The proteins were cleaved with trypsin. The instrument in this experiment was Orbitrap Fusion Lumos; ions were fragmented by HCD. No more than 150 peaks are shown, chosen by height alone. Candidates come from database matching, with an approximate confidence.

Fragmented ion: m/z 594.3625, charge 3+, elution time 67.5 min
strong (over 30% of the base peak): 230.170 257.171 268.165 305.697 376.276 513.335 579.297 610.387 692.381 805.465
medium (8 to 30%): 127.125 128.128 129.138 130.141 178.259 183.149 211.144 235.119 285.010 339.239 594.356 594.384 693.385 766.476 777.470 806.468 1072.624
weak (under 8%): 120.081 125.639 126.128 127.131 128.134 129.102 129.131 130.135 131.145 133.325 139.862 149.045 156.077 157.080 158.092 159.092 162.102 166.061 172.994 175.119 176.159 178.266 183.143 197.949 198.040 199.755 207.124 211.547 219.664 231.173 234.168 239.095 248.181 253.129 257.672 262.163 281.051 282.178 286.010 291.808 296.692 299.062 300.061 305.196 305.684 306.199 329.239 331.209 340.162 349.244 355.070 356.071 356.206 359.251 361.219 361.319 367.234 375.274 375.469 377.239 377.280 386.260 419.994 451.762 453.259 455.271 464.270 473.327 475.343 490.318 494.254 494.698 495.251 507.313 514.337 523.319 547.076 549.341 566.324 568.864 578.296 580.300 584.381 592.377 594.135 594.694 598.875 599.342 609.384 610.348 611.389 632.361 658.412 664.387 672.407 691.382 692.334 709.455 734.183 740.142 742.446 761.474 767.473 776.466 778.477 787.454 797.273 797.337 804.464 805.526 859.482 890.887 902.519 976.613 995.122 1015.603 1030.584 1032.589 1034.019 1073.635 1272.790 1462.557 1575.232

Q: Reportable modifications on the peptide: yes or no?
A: Yes: a TMT 6/10/11-plex tag on the N-terminus and a TMT 6/10/11-plex tag on K12.

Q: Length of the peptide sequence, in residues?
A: A total of 12 residues.

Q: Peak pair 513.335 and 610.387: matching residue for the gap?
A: With a residue mass of 97.053, proline (P) matches the gap of 97.052.

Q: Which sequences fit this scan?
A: (tmt)-FSDLIPIGVPHK(tmt) (0.95)

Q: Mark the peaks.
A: imm. F (120.081), reporter (126.128), reporter (127.125), reporter (127.131), reporter (128.128), reporter (128.134), reporter (129.131), reporter (129.138), reporter (130.135), reporter (130.141), reporter (131.145), int(IP-CO) (183.149), int(PH-CO) (207.124), int(IP) (211.144), cleaved tag (230.170), cleaved tag M+1 (231.173), int(PH) (235.119), y2(2+) (257.171), y2(2+) M+1 (257.672), int(PIG) (268.165), y3(2+) (305.697), y3(2+) M+1 (306.199), a1 (349.244), y1-NH3 (359.251), int(PIGV) (367.234), y1 (376.276), b1 (377.239), y1 M+1 (377.280), b2 (464.270), y2 (513.335), y2 M+1 (514.337), b3 (579.297), b3 M+1 (580.300), y3-H2O (592.377), y3 (610.387), y3 M+1 (611.389), a4 (664.387), b4 (692.381), b4 M+1 (693.385), y4 (709.455), y5 (766.476), y5 M+1 (767.473), a5 (777.470), a5 M+1 (778.477), b5-H2O (787.454), b5 (805.465), b5 M+1 (806.468), b6 (902.519), y7 (976.613), b7 (1015.603), b8 (1072.624), b8 M+1 (1073.635)

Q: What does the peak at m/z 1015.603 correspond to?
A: m/z 1015.603 is labelled b7, which refers to the first 7 residues (FSDLIPI), charge 1+.

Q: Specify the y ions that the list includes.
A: y1, y2, y3, y4, y5 and y7.